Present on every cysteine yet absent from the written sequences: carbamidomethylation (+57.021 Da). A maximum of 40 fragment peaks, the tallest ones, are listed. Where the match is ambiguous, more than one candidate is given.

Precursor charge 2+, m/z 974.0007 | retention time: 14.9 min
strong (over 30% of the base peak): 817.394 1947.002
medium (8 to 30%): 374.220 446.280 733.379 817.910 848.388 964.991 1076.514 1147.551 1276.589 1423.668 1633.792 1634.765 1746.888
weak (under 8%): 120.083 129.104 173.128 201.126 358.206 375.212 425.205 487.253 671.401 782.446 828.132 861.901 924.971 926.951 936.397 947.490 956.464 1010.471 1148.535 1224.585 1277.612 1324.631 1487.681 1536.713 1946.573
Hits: {"SILPLFEAEVDTENELK": 0.99}
Precursor error: -0.8 ppm | Bonds covered: 9 of 16 | Residues whose order the peaks leave open: S1-I2, E9-V10, T12-K17
Fragment assignments: precursor = 1947.002 | y14²⁺ = 817.394 | y11 = 1276.589 | y14 = 1633.792 | y10 = 1147.551 | y9 = 1076.514 | y12 = 1423.668 | precursor-H2O²⁺ = 964.991 | y6 = 733.379 | y7 = 848.388 | y15 = 1746.888 | b6 = 671.401 | b2 = 201.126 | y13 = 1536.713 | b7-H2O = 782.446 | a2 = 173.128 | int PLFE = 487.253 | Imm-F = 120.083 | y1-H2O = 129.104

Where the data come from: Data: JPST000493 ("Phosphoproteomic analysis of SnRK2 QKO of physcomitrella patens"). Phosphopeptide analysis by LC-MS/MS on a TripleTOF 5600; identification with Mascot and label-free quantification with Skyline. Sample conditions: organism: Physcomitrella patens. Cleavage enzyme: trypsin. Spectra from TripleTOF 5600.